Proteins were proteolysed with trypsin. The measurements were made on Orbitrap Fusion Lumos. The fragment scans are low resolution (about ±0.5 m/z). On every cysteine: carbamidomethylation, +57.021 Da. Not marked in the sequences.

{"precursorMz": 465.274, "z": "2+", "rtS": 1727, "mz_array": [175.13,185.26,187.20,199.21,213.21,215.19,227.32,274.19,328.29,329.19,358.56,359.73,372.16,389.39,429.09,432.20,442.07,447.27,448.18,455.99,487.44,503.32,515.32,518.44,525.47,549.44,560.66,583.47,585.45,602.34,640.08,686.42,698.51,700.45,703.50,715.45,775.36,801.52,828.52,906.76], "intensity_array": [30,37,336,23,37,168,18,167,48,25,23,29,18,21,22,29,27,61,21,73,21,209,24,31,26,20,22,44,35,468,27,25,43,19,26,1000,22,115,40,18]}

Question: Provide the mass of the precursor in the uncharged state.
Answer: 928.533 Da; that is (m/z − 1.00728) times 2.

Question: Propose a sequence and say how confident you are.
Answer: TLLVNDVR
Confidence: almost certain, 99%

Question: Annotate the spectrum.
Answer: 175.13 [y1 +R], 274.19 [y2 +V], 389.39 [y3 +D], 503.32 [y4 +N], 602.34 [y5 +V], 715.45 [y6 +L], 828.52 [y7 +L], 215.19 [b2 +TL], 328.29 [b3 +L], 698.51 [y6-NH3], 187.20 [a2]